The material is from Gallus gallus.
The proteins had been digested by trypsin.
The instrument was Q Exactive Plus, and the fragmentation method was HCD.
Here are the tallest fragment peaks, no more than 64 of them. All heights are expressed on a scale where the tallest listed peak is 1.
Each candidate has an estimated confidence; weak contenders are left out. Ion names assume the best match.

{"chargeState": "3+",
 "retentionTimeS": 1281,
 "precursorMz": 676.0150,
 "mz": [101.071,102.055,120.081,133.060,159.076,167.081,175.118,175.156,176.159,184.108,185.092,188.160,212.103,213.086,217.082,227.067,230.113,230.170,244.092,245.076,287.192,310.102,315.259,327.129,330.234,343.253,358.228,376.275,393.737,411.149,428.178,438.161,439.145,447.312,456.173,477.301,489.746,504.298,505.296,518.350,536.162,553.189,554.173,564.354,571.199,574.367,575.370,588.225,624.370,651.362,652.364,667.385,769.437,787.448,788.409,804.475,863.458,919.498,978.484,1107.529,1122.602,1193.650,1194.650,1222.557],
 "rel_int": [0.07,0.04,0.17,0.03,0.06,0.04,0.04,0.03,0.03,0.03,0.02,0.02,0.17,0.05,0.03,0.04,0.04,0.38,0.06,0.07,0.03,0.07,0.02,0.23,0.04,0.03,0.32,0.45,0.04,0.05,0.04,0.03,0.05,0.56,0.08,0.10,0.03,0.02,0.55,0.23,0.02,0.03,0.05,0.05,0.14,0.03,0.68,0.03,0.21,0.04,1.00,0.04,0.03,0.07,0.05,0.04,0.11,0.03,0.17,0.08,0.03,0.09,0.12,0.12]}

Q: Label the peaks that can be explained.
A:
376.275 → y1 +K(tmt)
447.312 → y2 +A
518.350 → y3 +A
575.370 → y4 +G
804.475 → y6 +QT
919.498 → y7 +D
358.228 → b1 +(tmt)-Q
505.296 → b2 +F
652.364 → b3 +F
863.458 → b5 +PN
978.484 → b6 +D
1107.529 → b7 +E
1222.557 → b8 +D
787.448 → y6-NH3
393.737 → y6-H2O^2
330.234 → a1
477.301 → a2
624.370 → a3
159.076 → int(TG)
184.108 → int(PN-CO)
212.103 → int(PN)
217.082 → int(DE-CO)
227.067 → int(DE-H2O)
230.113 → int(QT)
244.092 → int(DQ)
245.076 → int(DE)
327.129 → int(PND)
456.173 → int(PNDE)
571.199 → int(PNDED)
101.071 → immonium Q
102.055 → immonium E
120.081 → immonium F
230.170 → intact tag

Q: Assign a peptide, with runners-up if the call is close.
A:
1) (tmt)-QFFPNDEDQTGAAK(tmt) (firm)

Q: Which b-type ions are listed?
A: b1, b2, b3, b5, b6, b7 and b8.

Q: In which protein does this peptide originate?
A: Prolyl 4-hydroxylase subunit alpha-1 (P4HA1, A0A8V0ZHL9), residues 123 to 136.